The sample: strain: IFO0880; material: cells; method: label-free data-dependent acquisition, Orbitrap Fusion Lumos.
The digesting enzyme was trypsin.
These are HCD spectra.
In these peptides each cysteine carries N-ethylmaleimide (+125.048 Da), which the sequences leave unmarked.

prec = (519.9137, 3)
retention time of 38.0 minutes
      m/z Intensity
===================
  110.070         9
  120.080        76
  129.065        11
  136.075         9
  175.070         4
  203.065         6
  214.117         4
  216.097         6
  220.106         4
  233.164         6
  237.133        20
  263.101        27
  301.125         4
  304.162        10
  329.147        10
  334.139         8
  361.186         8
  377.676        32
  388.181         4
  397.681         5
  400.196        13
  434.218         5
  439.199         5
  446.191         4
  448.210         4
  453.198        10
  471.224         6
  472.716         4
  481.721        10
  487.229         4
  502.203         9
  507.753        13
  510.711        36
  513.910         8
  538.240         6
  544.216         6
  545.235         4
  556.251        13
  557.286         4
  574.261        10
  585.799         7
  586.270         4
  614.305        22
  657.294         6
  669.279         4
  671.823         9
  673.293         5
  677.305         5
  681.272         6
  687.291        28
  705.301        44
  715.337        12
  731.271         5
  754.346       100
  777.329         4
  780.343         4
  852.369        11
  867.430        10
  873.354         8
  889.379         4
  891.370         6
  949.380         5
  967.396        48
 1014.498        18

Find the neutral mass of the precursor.
Using (m/z − 1.00728) × 3, the mass is 1556.719 Da.

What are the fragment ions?
304.16	y2 +Q[Deamidated]R
657.29	y5 +HSE
329.15	y5^2+
754.35	y6 +P
377.68	y6^2+
867.43	y7 +I
434.22	y7^2+
1014.50	y8 +F
507.75	y8^2+
557.29	y9^2+ +V
585.80	y10^2+ +G
614.31	y11^2+ +G
671.82	y12^2+ +D
715.34	y13^2+ +S
129.07	b2 +GA
216.10	b3 +S
673.29	b8-H2O
513.91	p-H2O^3+
175.07	internal SD-CO
203.07	internal SD
214.12	internal GGV
361.19	internal GGVF
110.07	imm H
120.08	imm F

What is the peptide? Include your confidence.
* GASDGGVFIPHSEQ[Deamidated]R	near certain, 98%

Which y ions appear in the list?
y2, y5, y6, y7, y8, y9, y10, y11, y12 and y13.

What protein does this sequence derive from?
Large ribosomal subunit protein uL18 C-terminal eukaryotes domain-containing protein (AAT19DRAFT_13610, A0A2T0AC36, Rhodotorula toruloides), residues 185 to 199; number of other genes with the same peptide: 1.

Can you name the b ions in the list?
b2 and b3.

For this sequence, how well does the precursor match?
That is an error of -1.7 ppm, since the calculated m/z is 519.9146.